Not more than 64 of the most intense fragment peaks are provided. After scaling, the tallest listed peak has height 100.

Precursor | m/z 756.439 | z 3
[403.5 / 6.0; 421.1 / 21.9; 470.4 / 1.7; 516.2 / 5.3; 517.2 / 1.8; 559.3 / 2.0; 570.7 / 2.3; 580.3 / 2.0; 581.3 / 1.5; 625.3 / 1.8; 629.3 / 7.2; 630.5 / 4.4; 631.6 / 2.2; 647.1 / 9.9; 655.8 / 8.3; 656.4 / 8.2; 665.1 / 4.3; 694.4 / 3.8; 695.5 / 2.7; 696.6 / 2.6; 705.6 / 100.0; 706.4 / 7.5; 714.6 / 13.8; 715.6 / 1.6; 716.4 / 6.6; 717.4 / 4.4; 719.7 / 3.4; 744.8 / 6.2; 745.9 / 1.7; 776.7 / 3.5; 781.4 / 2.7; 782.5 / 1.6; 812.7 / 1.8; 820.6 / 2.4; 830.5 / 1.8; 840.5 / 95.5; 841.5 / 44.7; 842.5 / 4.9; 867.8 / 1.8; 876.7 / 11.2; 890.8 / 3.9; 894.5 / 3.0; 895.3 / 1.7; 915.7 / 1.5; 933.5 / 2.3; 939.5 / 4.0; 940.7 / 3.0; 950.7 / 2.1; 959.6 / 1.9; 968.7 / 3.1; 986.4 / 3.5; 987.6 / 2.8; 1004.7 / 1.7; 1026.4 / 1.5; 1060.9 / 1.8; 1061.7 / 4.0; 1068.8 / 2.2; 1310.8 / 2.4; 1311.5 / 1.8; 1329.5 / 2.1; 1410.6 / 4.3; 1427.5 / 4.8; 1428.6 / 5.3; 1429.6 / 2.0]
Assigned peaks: 705.6 b14-H2O++, 840.5 y8, 841.5 y8 M+1, 421.1 y8++, 714.6 b14++, 876.7 y17++, 655.8 b13-H2O++, 629.3 b6, 716.4 b7, 516.2 b5, 1427.5 b14, 665.1 b13++, 939.5 y9, 776.7 y15++, 719.7 y14++, 968.7 y19++, 940.7 y9 M+1, 570.7 b11++, 517.2 b5 M+1
Sequence: AFIAIISNPVNSTVPIAAEVLK, 99%
Modified residues: none
Formula: C105H175N25O30
Matched intensity: 71%
Order taken from the database: A1-I3, A4-I5, P9-N11, S12-T13, P15-K22

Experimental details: The sample is from Bemisia tabaci. Experimental condition: material: whole adult insects; medium: cotton seedlings. The protein sample was treated with trypsin for digestion. Acquisition was done on LTQ Orbitrap Velos. The fragment scans are low resolution (about ±0.5 m/z).